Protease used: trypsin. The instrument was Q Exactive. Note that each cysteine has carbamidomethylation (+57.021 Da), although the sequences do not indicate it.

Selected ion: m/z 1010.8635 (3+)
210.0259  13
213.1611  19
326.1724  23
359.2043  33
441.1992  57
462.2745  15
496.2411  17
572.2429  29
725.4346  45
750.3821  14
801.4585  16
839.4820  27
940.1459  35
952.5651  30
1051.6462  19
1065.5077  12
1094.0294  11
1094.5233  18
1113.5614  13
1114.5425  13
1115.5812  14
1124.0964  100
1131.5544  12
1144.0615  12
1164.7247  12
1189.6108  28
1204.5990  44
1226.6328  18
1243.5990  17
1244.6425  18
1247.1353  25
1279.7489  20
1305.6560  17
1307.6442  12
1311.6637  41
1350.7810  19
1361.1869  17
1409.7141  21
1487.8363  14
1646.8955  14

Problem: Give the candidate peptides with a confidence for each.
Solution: IVPVEDMPFLEDGTHADIVLNPLGVPSR - confident

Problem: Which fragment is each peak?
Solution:
359.2043 y3
725.4346 y7
839.4820 y8
952.5651 y9
1051.6462 y10
1164.7247 y11
1279.7489 y12
1350.7810 y13
1487.8363 y14
1124.0964 y21^2
1189.6108 y22^2
1247.1353 y23^2
1311.6637 y24^2
1361.1869 y25^2
1409.7141 y26^2
940.1459 y26^3
213.1611 b2
1115.5812 y21-NH3^2
326.1724 PVE internal
441.1992 PVED internal
572.2429 PVEDM internal